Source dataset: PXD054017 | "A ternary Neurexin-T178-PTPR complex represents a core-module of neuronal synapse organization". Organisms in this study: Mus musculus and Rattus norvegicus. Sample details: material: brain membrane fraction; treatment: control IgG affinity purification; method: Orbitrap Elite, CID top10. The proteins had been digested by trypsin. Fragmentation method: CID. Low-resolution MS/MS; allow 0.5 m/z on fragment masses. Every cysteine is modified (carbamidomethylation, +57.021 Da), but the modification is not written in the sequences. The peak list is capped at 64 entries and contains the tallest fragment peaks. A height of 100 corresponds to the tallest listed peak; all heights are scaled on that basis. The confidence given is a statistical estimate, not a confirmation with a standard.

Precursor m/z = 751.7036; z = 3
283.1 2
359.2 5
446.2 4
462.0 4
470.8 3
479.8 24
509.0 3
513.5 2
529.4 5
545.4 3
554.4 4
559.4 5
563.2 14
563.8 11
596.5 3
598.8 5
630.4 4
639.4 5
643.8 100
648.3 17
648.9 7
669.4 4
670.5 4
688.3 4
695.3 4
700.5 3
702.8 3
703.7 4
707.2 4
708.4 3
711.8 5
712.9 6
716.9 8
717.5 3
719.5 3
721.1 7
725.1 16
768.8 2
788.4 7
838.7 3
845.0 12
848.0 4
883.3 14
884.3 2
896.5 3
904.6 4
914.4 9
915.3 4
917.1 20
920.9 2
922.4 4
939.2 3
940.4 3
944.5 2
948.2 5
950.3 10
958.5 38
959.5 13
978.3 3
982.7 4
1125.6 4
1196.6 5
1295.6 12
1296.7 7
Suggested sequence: VAPGPSSGCTPGQVPGSSALSSPR
Chance of being right: 90%
Calculated mass: 2252.0855 Da; Precursor error: +1.5 ppm; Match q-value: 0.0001; Protein: Neuron navigator 1 (Nav1, Q8CH77); Species: Mus musculus; Observed mass: 2252.089 Da
Ion assignments: 446.2 (y4); 559.4 (y5); 630.4 (y6); 717.5 (y7); 958.5 (y10); 479.8 (y10++); 670.5 (y14++); 721.1 (y15++); 596.5 (b7); 914.4 (b10); 1196.6 (b13); 598.8 (b13++); 1295.6 (b14); 648.3 (b14++); 725.1 (b16++); 848.0 (b19++); 904.6 (b20++); 940.4 (y10-H2O); 915.3 (b10 M+1); 959.5 (y10 M+1); 1296.7 (b14 M+1)